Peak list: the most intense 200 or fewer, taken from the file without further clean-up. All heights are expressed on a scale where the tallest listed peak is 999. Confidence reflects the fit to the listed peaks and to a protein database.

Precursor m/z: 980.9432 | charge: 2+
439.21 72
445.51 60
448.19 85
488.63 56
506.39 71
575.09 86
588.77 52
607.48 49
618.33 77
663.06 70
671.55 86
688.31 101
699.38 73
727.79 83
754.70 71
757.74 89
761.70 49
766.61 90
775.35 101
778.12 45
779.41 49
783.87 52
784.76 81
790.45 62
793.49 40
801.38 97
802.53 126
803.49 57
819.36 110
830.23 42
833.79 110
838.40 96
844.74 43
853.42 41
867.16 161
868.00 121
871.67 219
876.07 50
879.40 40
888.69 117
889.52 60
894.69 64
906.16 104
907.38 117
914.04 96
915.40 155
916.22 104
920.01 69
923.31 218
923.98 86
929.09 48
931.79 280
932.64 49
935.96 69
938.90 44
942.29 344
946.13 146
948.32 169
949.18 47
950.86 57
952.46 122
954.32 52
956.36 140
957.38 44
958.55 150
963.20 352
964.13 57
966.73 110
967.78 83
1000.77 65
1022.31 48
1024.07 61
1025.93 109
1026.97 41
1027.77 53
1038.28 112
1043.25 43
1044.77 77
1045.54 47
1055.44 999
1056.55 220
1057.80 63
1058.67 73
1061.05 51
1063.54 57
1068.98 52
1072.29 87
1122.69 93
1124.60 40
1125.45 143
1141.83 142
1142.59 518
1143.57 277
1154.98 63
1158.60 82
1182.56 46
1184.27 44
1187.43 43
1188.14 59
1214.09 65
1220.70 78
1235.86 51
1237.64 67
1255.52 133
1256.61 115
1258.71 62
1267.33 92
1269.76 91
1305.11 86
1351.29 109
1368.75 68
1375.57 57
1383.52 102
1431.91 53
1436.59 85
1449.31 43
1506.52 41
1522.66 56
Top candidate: EVSNYLLSPSNGNFS[Phospho]PR, high, 99%
Mods: phosphorylation on S15 | Molecular formula: C82H126N23O31P | Calculated mass: 1959.8728 Da | Precursor error: -0.5 ppm | Explained intensity: 33% | Cleavages seen: 9 of 16 | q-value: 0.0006 | Neutral mass: 1959.872 Da
Fragment annotation: 439.21 (y_3); 688.31 (b_6-18); 766.61 (y_13(2+)); 801.38 (b_7-18); 802.53 (b_7-17); 803.49 (b_7-17+i); 819.36 (b_7); 853.42 (y_7-18); 867.16 (y_15(2+)); 871.67 (y_7); 888.69 (b_8-18); 958.55 (y_8); 1055.44 (y_9); 1056.55 (y_9+i); 1124.60 (y_10-18); 1125.45 (y_10-17); 1142.59 (y_10); 1143.57 (y_10+i); 1237.64 (y_11-18); 1255.52 (y_11); 1256.61 (y_11+i); 1368.75 (y_12)

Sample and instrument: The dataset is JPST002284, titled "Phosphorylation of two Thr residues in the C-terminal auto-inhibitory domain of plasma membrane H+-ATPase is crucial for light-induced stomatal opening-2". Organism of origin: Arabidopsis thaliana. Conditions of this sample: material: guard cell protoplasts; extract: phosphopeptide enrichment (HAMMOC titania). Protease for the digest: trypsin. Which instrument? LTQ Orbitrap. Expect fragment mass errors of up to 0.5 m/z.